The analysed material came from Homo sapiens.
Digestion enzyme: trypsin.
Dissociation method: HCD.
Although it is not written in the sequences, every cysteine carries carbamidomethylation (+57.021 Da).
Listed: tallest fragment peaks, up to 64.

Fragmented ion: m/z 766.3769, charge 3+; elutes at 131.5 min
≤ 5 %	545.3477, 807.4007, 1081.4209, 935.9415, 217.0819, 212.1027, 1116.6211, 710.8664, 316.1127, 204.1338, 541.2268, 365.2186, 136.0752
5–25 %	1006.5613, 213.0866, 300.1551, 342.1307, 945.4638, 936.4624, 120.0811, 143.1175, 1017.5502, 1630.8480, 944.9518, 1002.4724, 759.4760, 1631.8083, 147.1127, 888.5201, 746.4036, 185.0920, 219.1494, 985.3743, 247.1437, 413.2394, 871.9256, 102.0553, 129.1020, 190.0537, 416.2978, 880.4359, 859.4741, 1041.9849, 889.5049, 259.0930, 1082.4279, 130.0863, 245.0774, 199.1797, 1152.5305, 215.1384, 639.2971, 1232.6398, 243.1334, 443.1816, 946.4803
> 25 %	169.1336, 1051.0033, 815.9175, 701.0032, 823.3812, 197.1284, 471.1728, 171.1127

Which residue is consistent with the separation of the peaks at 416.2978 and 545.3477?
The gap equals 129.0499 and corresponds to glutamate (E), which has a residue mass of 129.0426.

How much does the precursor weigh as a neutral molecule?
The value is 2296.109 Da, the product of (m/z − 1.00728) and 3.

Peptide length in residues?
It contains 20 residues.

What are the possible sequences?
PVPDEEPNSTDVEETLERIK
ID confidence: 0.99

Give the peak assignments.
immonium E 102.06, y1-H2O 129.10, y1-NH3 130.09, y1 147.11, a2 169.13, int(PD-CO) 185.09, b2 197.13, int(PN) 212.10, int(PD) 213.09, int(TL) 215.14, int(TD) 217.08, int(LE) 243.13, int(DE) 245.08, int(EE) 259.09, int(PDE) 342.13, y3 416.30, int(PDEE) 471.17, y4 545.35, y18^3 701.00, y6 759.48, y14-NH3^2 807.40, y14^2 815.92, y15-NH3^2 871.93, y15^2 880.44, y7 888.52, y16-H2O^2 935.94, y16-NH3^2 936.46, y16^2 944.95, y17^2 1002.47, y8 1017.55, y18-H2O^2 1041.98, y18^2 1051.00, y9 1116.62, y14 1630.85